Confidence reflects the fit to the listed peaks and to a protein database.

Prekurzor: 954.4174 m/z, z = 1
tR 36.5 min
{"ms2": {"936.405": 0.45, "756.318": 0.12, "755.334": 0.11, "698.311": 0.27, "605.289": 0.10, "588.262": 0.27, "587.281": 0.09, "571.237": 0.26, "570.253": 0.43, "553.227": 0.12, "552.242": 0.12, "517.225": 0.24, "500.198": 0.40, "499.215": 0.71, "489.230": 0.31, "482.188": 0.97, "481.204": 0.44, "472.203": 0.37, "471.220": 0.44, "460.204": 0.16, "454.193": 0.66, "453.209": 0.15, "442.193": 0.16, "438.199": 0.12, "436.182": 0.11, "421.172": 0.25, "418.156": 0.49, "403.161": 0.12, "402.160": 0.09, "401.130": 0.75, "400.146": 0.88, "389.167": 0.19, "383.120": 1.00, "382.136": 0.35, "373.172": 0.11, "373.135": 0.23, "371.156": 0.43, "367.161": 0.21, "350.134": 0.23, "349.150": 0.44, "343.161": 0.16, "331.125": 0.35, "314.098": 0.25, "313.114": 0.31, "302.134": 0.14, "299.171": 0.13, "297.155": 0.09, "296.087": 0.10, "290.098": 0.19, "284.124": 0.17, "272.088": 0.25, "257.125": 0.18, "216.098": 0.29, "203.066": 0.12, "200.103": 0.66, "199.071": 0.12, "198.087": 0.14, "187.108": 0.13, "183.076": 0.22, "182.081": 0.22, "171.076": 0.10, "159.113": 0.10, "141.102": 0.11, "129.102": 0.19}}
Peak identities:
- 182.081: y1 +Y
- 367.161: y3 +QG
- 438.199: y4 +A
- 216.098: b2 +QS
- 331.125: b3 +D
- 418.156: b4 +S
- 517.225: b5 +V
- 588.262: b6 +A
- 349.150: y3-H2O
- 421.172: y4-NH3
- 400.146: b4-H2O
- 401.130: b4-NH3
- 499.215: b5-H2O
- 500.198: b5-NH3
- 570.253: b6-H2O
- 571.237: b6-NH3
- 698.311: b7-H2O
- 755.334: b8-H2O
- 756.318: b8-NH3
- 489.230: a5
- 936.405: precursor-H2O
- 257.125: AQG internal
- 272.088: SDS-H2O internal
- 284.124: DSV-H2O internal
- 290.098: SDS internal
- 299.171: VAQ internal
- 302.134: DSV internal
- 373.172: DSVA internal
- 389.167: SDSV internal
Likeliest peptide: QSDSVAQGY
P(correct): 99%
Other possibilities: nothing close
Modifications: none; Chemical formula: C39H59N11O17; Calculated mass: 953.4090 Da; Share of listed intensity explained: 49%; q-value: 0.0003; Source protein: Isocitrate dehydrogenase [NADP] cytoplasmic (IDH1, O75874); Position in protein: 277-285; Taxon: Homo sapiens; Observed mass: 953.410 Da; Order taken from the database: Q1-S2, Q7-G8

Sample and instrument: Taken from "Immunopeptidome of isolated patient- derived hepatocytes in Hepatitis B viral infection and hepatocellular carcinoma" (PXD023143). Origin (species): Homo sapiens. Conditions of this sample: extract: HLA-I bound peptides (immunoprecipitation). Peptides analyzed as is, no protease digest. Instrument = Orbitrap Fusion Lumos; fragmentation = HCD.